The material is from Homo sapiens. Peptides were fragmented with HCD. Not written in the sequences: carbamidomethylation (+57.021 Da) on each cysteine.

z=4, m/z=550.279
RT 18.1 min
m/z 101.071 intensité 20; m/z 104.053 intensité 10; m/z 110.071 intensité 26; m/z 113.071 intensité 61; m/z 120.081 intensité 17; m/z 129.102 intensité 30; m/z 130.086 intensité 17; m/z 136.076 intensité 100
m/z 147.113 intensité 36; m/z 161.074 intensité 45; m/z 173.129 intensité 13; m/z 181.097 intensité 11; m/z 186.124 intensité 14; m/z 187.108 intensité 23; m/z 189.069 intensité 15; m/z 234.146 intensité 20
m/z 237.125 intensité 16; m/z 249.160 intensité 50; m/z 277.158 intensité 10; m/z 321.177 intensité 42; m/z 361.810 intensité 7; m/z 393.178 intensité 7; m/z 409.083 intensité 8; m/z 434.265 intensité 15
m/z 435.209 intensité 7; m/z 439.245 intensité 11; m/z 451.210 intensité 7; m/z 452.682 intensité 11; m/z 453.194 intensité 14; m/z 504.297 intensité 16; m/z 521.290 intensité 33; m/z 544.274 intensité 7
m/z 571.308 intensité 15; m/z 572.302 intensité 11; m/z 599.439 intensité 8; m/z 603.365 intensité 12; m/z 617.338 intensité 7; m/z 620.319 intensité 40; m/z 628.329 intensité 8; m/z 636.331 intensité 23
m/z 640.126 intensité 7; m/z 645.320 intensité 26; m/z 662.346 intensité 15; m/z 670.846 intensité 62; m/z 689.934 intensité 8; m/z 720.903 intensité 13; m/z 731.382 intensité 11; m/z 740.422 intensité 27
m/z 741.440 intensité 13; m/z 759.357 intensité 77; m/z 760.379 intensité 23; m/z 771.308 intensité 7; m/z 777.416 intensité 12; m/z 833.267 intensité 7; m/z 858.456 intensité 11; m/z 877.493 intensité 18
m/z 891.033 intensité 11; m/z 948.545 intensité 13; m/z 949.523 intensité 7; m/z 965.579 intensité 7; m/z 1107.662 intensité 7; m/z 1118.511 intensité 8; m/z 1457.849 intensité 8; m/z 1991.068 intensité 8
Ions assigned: 147.113 y1 +K, 504.297 y4 +SRN, 603.365 y5 +V, 740.422 y6 +H, 877.493 y7 +H, 439.245 y7(2+), 620.319 y10(2+) +YQA, 670.846 y11(2+) +T, 777.416 y13(2+) +NV, 189.069 b2 +GM, 544.274 b5 +QRA, 645.320 b6 +T, 759.357 b7 +N, 129.102 y1-H2O, 130.086 y1-NH3, 662.346 y11-NH3(2+), 161.074 a2, 187.108 int(VS), 393.178 int(TYQ), 101.071 Imm-Q, 104.053 Imm-M, 110.071 Imm-H, 136.076 Imm-Y
What it could be: {"GMQRATNVTYQAHHVSRNK": "99%"}
Chemical formula: C91H148N34O28S
Calculated mass: 2197.0923 Da
Protein match: Bifunctional 3'-phosphoadenosine 5'-phosphosulfate synthase 1 (PAPSS1, O43252)
Location: 21-39
Taxon: Homo sapiens
Precursor neutral mass: 2197.087 Da